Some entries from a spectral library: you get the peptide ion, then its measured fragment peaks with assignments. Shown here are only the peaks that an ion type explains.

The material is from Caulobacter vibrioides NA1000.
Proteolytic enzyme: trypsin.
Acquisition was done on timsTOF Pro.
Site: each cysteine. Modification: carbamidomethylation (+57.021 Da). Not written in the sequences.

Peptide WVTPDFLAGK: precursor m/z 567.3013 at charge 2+
{258.159, 21} a2
{286.152, 20} b2
{360.156, 6} int. PDF
{374.205, 5} y7²⁺
{387.205, 14} b3
{388.261, 5} y4
{473.242, 8} int. PDFL
{535.326, 13} y5
{544.280, 21} int. PDFLA
{558.292, 18} precursor-H2O²⁺
{650.352, 6} y6
{747.403, 100} y7
{830.435, 10} y8-H2O
{848.448, 98} y8
{947.517, 13} y9
Confidence: 0.99

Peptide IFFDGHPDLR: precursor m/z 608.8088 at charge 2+
{233.163, 16} a2
{261.159, 7} b2
{288.202, 54} y2
{310.116, 2} int. DGH
{320.122, 1} int. FDG
{326.171, 1} int. PDL
{407.168, 2} int. DGHP
{410.172, 3} int. FFD
{457.182, 5} int. FDGH
{482.273, 2} y4-H2O
{483.252, 3} y4-NH3
{500.282, 50} y4
{543.260, 2} y9-H2O²⁺
{637.345, 13} y5
{689.338, 13} a6
{694.363, 42} y6
{717.337, 14} b6
{809.390, 45} y7
{929.417, 10} b8
{939.431, 3} y8-NH3
{956.459, 100} y8
{1103.528, 58} y9
{1216.611, 46} precursor
Confidence: 0.99